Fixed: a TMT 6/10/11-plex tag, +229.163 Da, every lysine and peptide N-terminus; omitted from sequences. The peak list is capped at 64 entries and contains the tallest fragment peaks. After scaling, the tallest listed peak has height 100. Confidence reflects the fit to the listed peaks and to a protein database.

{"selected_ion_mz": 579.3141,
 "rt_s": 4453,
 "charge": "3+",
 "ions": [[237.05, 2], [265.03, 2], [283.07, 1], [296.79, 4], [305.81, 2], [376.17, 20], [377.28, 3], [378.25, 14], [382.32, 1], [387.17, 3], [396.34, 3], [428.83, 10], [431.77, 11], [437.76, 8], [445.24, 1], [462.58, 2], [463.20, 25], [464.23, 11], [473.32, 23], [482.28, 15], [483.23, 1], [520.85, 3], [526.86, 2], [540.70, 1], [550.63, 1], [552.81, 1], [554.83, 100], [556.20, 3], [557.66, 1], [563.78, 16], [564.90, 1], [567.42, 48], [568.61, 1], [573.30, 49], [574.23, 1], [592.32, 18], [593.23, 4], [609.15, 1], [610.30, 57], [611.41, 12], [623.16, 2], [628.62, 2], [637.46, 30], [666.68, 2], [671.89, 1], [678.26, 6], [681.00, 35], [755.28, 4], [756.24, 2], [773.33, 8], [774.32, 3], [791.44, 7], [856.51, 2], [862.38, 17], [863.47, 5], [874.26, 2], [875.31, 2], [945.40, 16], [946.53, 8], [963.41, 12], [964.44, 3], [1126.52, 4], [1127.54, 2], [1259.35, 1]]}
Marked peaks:
305.81	y3 2+
376.17	y1
377.28	y1 iso1
396.34	b5 2+
428.83	y5-H2O 2+
431.77	b6 2+
437.76	y5 2+
463.20	y2
473.32	y6 2+ or b7-H2O 2+
482.28	b7 2+
520.85	y7-H2O 2+
554.83	b8-H2O 2+
563.78	b8 2+
573.30	parent-H2O 3+
592.32	y3-H2O
610.30	y3
611.41	y3 iso1
637.46	b9 2+
678.26	b4
681.00	b10 2+
755.28	y4-H2O
756.24	y4-H2O iso1
773.33	y4
774.32	y4 iso1
791.44	b5
862.38	b6
863.47	b6 iso1
945.40	y6
946.53	y6 iso1
963.41	b7
964.44	b7 iso1
1126.52	b8
1127.54	b8 iso1
What it could be: {"AFDDIATYFSK": "almost certain"}
Mods: only the fixed ones | Elemental formula: C76[13C]8H124N14[15N]2O23 | Calculated monoisotopic mass: 1734.9234 Da | Error: -1.7 ppm | Explained intensity: 81% | Cleavages seen: 7 of 10 | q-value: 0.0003 | From protein: Protein SSX1 (SSX1, Q16384) | Location: 24-34 | Neutral mass: 1734.920 Da

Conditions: The sample analysed here came from Homo sapiens. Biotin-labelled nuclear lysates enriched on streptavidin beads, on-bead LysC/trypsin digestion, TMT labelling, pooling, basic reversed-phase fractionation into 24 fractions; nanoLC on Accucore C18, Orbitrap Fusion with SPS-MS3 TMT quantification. Sample conditions: material: nuclear lysate; extract: streptavidin enrichment of biotin-tagged chromatin proteins. Digestion of the proteins employed trypsin. Instrument and fragmentation method: LTQ Orbitrap, CID. Fragments were measured at unit resolution, so match them within 0.5 m/z.